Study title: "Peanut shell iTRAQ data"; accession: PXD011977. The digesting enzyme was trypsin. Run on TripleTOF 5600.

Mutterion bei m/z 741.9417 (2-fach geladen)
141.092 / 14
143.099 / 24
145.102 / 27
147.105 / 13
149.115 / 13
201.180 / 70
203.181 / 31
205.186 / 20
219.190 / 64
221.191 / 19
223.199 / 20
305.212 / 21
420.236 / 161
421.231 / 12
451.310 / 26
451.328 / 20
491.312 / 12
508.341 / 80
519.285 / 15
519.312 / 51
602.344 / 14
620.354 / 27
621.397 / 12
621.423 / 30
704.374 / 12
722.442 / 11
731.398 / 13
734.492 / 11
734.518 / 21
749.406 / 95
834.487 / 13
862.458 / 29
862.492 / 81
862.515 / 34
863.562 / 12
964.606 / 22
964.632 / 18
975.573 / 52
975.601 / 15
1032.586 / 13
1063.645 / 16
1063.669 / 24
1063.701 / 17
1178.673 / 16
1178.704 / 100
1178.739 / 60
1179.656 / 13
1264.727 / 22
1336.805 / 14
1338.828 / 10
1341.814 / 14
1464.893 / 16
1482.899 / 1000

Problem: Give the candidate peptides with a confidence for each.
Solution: (itraq8)-DVTELIGK(itraq8) - high

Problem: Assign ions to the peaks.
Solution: y1 at 451.310, y2 at 508.341, y3 at 621.423, y4 at 734.518, y5 at 863.562, y6 at 964.606, y7 at 1063.669, b1 at 420.236, b2 at 519.312, b3 at 620.354, b4 at 749.406, b5 at 862.492, b6 at 975.573, b7 at 1032.586, b3-H2O at 602.344, b4-H2O at 731.398, a2 at 491.312, a5 at 834.487, prec at 1482.899, whole tag at 305.212

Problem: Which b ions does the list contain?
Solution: b1, b2, b3, b4, b5, b6 and b7.